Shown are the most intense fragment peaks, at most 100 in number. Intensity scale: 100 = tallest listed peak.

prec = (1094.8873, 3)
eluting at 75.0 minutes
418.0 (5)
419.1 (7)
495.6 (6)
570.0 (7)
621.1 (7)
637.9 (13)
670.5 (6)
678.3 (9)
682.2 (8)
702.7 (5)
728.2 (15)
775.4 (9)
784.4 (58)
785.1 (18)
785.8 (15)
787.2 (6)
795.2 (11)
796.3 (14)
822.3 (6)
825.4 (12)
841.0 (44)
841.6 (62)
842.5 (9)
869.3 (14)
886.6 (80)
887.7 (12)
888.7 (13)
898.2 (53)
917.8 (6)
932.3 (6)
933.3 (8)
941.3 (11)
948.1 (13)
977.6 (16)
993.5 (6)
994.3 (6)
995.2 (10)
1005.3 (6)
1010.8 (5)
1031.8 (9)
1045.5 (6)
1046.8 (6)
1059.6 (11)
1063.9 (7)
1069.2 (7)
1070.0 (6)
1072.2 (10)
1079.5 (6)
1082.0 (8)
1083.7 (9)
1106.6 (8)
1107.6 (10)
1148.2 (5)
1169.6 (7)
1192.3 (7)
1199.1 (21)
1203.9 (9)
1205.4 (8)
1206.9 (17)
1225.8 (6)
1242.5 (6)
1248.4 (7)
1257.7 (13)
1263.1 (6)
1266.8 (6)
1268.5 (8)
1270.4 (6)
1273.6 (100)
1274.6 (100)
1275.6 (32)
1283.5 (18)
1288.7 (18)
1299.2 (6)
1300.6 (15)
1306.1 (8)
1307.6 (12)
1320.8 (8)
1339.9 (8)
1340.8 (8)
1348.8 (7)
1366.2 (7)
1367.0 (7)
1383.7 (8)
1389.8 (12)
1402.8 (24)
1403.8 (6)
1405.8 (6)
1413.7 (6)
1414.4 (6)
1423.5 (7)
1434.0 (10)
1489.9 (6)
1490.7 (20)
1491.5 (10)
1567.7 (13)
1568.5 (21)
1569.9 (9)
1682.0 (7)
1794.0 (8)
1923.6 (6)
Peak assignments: 678.3: y5; 825.4: y6; 1045.5: y8; 1273.6: y10; 1402.8: y11; 1199.1: y20++; 1299.2: y22++; 1348.8: y23++; 886.6: b6; 1339.9: b10; 1567.7: b12; 784.4: b12++; 841.0: b13++; 1794.0: b14; 941.3: b15++; 1148.2: b19++; 1490.7: b24++; 888.7: b14-H2O++; 932.3: b15-H2O++; 887.7: b6 isotope; 1274.6: y10 isotope; 1340.8: b10 isotope; 1403.8: y11 isotope
Matches: {"(+229.16)-VEEVSLPEQVDIIISEPMGYM(+15.99)LFNER": 0.90}
Elemental formula: C143[13C]4H233N32[15N]O47S2; Error: -0.1 ppm; Intensity explained: 42%; Backbone bonds with an ion: 14 of 25; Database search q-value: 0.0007; From protein: Histone-arginine methyltransferase CARM1 (CARM1, Q86X55); Protein's organism: Homo sapiens; Residues whose order the peaks leave open: V1-E3, S5-L6, P7-V10, D11-I12, P17-M18, L22-N24, E25-R26

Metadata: The sample derives from Homo sapiens. Recorded for this sample: material: cell line lysate. Protein cleavage by trypsin. Spectra were acquired by CID fragmentation; the instrument was Orbitrap Fusion. Fragments were measured at unit resolution, so match them within 0.5 m/z.